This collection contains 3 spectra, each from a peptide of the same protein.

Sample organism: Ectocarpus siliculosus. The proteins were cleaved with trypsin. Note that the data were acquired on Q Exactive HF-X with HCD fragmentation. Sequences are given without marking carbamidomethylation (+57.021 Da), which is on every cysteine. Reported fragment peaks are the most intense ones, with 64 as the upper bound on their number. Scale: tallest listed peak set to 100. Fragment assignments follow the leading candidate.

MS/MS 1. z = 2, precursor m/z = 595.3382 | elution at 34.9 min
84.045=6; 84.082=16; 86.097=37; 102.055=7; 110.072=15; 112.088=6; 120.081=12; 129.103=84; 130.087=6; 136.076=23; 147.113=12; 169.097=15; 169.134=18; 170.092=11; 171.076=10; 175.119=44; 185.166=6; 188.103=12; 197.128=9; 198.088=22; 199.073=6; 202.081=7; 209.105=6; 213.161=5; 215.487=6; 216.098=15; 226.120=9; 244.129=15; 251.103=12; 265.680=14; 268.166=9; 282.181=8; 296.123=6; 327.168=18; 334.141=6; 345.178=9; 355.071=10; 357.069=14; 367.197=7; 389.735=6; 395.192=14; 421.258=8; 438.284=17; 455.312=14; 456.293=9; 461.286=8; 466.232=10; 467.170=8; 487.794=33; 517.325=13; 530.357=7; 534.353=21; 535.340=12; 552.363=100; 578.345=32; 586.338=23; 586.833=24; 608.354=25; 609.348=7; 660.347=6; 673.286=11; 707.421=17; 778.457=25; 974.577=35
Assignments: 84.045 imm(Q-NH3); 84.082 imm(K-NH3); 112.088 imm(R-NH3); 120.081 imm(F); 175.119 y1; 188.103 a2; 198.088 b2-H2O; 199.073 b2-NH3; 216.098 b2; 268.166 int. PVA; 296.123 b3-NH3; 389.735 y7²⁺; 395.192 b4-NH3; 461.286 y4; 466.232 b5-NH3; 487.794 y9²⁺; 586.338 precursor-H2O²⁺; 608.354 y5; 707.421 y6; 778.457 y7; 974.577 y9
ID: QSPVAVFGTKR
Reliability: 99%

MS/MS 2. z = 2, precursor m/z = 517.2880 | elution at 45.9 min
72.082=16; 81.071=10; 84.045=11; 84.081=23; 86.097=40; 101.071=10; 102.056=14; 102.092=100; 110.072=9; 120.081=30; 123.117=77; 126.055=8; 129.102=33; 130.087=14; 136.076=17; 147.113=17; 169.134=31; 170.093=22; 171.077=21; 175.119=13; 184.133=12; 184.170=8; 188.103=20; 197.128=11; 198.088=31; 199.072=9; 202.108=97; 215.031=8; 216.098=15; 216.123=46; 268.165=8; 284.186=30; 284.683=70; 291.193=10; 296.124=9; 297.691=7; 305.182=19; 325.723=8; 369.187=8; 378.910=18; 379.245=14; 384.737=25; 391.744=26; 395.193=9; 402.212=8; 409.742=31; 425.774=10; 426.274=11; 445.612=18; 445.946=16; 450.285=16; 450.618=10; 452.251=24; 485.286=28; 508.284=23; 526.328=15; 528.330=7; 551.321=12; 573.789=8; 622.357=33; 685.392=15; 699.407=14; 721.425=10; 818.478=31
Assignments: 72.082 imm(V); 84.045 imm(Q-NH3); 84.081 imm(K-NH3); 101.071 a1; 120.081 imm(F); 129.102 y1-H2O; 130.087 y1-NH3; 147.113 y1; 188.103 a2; 198.088 b2-H2O; 199.072 b2-NH3; 216.098 b2; 268.165 int. PVA; 296.124 b3-NH3; 305.182 y3; 395.193 b4-NH3; 409.742 y8²⁺; 452.251 y4; 508.284 precursor-H2O²⁺; 551.321 y5; 622.357 y6; 721.425 y7; 818.478 y8
ID: QSPVAVFGTK
Reliability: 99%

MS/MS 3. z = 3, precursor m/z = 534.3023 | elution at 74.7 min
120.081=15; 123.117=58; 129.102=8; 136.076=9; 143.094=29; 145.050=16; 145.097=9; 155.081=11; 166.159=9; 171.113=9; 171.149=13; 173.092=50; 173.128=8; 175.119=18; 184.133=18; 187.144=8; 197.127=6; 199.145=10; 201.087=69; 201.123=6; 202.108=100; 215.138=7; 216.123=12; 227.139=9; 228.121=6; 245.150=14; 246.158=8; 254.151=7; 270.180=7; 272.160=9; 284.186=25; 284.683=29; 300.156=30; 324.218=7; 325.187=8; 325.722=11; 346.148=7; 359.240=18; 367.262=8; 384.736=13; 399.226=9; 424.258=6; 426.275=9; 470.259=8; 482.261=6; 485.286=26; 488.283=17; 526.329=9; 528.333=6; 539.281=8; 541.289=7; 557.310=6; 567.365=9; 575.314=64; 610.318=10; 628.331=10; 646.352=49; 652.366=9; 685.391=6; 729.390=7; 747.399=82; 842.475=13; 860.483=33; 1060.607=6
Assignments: 171.113 int. VA; 171.149 int. VV-CO; 173.092 a2; 173.128 int. SI-CO; 175.119 y1; 187.144 int. LT-CO; 197.127 int. LT-H2O; 199.145 int. VV; 201.087 b2; 201.123 int. SI; 215.138 int. LT; 246.158 y2; 270.180 int. VVA; 272.160 a3; 300.156 b3; 359.240 y3; 399.226 b4; 470.259 b5; 488.283 y4; 557.310 y5-H2O; 575.314 y5; 610.318 b7-H2O; 628.331 b7; 646.352 y6; 729.390 y7-H2O; 747.399 y7; 842.475 y8-H2O; 860.483 y8; 1060.607 y10
ID: AEVVAASILTASEIAR
Reliability: 99%

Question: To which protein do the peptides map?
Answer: Peroxisomal enoyl-coenzyme A hydratase (Esi_0000_0579, D8LBQ0).

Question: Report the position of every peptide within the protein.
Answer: AEVVAASILTASEIAR (243-258), QSPVAVFGTK (259-268), QSPVAVFGTKR (259-269).

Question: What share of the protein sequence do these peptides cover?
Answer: covered=27; length=333 residues; coverage=8%